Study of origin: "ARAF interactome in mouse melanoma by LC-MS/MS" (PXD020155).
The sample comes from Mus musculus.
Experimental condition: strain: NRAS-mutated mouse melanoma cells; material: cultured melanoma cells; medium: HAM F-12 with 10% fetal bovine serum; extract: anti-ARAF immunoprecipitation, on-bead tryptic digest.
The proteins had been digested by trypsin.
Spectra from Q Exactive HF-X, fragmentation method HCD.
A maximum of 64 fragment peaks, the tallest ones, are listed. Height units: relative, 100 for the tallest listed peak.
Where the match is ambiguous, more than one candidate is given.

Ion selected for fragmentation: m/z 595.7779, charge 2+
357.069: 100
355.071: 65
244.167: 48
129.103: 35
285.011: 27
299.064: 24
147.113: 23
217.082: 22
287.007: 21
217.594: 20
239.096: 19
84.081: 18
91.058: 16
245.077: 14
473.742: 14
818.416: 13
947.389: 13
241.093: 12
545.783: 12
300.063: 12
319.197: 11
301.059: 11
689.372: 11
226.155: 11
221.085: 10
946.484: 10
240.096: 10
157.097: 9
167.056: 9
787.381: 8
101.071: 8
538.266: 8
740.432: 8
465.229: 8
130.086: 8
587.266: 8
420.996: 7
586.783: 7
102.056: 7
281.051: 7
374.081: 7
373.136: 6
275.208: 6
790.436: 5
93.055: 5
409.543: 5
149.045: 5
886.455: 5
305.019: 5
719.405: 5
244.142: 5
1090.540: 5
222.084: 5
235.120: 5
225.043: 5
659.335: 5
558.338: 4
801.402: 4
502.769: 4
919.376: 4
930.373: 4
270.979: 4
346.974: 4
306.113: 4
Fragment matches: 84.081 = imm. K-NH3, 101.071 = imm. Q, 102.056 = imm. E, 129.103 = y1-H2O+, 130.086 = y1-NH3+, 147.113 = y1+, 217.082 = a2+, 226.155 = y2-H2O+, 244.167 = y2+, 245.077 = b2+, 373.136 = b3+, 465.229 = y8-NH3++, 473.742 = y8++, 538.266 = y9++, 558.338 = y5+, 587.266 = prec-NH3++, 689.372 = y6+, 801.402 = y7-NH3+, 818.416 = y7+, 930.373 = b8-NH3+, 946.484 = y8+, 947.389 = b8+
Likeliest peptide: DEQEMRASPK
Match confidence: confident
Precursor mass error: +1.3 ppm
Bonds covered: 7 of 9
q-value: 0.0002
Protein match: E3 ubiquitin-protein ligase MYCBP2 (Mycbp2, Q7TPH6)
Protein positions: 3050-3059
Protein's organism: Mus musculus
Residues the ladder does not order: R6-S8